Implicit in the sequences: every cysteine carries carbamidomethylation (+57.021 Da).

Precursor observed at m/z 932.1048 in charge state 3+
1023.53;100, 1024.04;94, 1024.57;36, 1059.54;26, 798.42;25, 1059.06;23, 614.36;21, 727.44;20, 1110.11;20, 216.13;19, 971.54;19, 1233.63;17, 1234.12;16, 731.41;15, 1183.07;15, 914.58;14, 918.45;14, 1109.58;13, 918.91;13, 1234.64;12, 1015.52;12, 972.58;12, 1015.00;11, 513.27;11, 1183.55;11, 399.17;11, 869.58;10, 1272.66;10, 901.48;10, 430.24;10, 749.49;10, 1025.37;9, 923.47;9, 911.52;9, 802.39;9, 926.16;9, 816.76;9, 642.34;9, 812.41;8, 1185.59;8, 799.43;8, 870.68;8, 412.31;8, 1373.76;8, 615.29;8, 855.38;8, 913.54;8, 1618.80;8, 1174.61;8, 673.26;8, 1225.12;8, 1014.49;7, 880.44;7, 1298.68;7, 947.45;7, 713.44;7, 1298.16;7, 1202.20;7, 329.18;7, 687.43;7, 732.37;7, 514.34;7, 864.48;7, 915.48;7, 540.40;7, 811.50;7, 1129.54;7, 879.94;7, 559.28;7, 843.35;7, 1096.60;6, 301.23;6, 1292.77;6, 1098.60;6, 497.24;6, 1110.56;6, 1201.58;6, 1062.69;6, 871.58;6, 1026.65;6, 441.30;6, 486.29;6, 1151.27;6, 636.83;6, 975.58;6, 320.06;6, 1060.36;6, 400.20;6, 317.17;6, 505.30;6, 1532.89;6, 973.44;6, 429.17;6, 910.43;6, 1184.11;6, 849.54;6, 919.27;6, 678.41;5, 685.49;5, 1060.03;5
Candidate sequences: {"SGALTM[Oxidation]TAPIGCSGTTSCNLALTNSHR": 0.99}
Modifications: oxidation on M6 | Calculated mass: 2793.2844 Da | Backbone bonds with an ion: 17 of 26 | Protein's organism: Nitrosopumilus maritimus | Neutral mass: 2793.293 Da | Stretches of unproven order: S1-A3, P9-I10, G11-C12, S13-T15, C18-N19, S25-R27
Fragment annotation: 216.13 (b3), 301.23 (a4), 329.18 (b4), 399.17 (y3), 412.31 (b5-H2O), 430.24 (b5), 513.27 (y4), 559.28 (b6-H2O), 614.36 (y5), 615.29 (y5 M+1), 636.83 (y11^2+), 678.41 (b7), 687.43 (y12^2+), 727.44 (y6), 731.41 (b8-H2O), 732.37 (b8-H2O M+1), 749.49 (b8), 798.42 (y7), 799.43 (y7 M+1), 911.52 (y8), 918.45 (y17^2+), 926.16 (p-H2O^3+), 1023.53 (y19^2+), 1059.06 (y20^2+), 1109.58 (y21^2+), 1183.07 (y22^2+), 1185.59 (y10), 1233.63 (y23^2+), 1272.66 (y11), 1373.76 (y12), 1618.80 (y15)

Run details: In terms of species, the sample is from Nitrosopumilus maritimus SCM1. Sample details: strain: SCM1; material: whole cells; medium: trace metal clean medium with 1 mM ammonia. Enzyme used for proteolysis: trypsin. Analysis was carried out on Orbitrap Fusion. Expect fragment mass errors of up to 0.5 m/z.